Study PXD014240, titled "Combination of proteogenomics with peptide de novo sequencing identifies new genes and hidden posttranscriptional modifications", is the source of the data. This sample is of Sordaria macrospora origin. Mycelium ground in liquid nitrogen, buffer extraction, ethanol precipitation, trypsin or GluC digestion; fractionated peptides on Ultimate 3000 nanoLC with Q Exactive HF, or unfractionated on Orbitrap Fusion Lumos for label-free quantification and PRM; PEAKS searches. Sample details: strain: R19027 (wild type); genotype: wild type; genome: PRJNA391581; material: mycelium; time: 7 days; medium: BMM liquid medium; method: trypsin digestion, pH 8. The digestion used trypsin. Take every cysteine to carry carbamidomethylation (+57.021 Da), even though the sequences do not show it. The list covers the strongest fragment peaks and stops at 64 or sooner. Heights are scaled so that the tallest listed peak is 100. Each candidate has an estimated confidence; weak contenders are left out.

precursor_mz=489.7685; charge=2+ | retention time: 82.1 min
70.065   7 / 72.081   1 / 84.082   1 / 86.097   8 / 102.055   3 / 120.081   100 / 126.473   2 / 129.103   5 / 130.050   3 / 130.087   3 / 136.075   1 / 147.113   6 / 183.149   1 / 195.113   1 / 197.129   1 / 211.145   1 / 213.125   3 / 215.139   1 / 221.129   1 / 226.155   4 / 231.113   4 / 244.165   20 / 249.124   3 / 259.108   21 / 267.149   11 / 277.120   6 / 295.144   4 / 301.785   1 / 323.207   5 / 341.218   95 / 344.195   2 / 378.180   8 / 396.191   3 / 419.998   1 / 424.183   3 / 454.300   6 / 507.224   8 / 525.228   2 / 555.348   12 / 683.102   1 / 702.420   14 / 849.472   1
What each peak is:
y1 +K 147.113
y2 +P 244.165
y3 +P 341.218
y4 +L 454.300
y5 +T 555.348
y6 +F 702.420
y7 +F 849.472
b1 +[Acetyl]-S 130.050
b2 +F 277.120
b3 +F 424.183
b4 +T 525.228
y1-H2O 129.103
y1-NH3 130.087
y2-H2O 226.155
y3-H2O 323.207
b2-H2O 259.108
b4-H2O 507.224
a1 102.055
a2 249.124
a3 396.191
int(LP-CO) 183.149
int(PP) 195.113
int(TL-H2O) 197.129
int(LP) 211.145
int(TL) 215.139
int(FF-CO) 267.149
int(FF) 295.144
Imm-P 70.065
Imm-K-NH3 84.082
Imm-L/I 86.097
Imm-F 120.081
Suggested sequence: [Acetyl]-SFFTLPPK, probability 0.99
Modified residues: acetylation on the N-terminus
Precursor mass error: +0.2 ppm
Intensity explained: 93%
Bonds covered: 7 of 7
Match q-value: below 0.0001
Source protein: RNA helicase (SMACR_09221, A0A8S8ZEX8)
Location: 2-9
Protein's organism: Sordaria macrospora
Observed mass: 977.522 Da
Residues the ladder does not order: none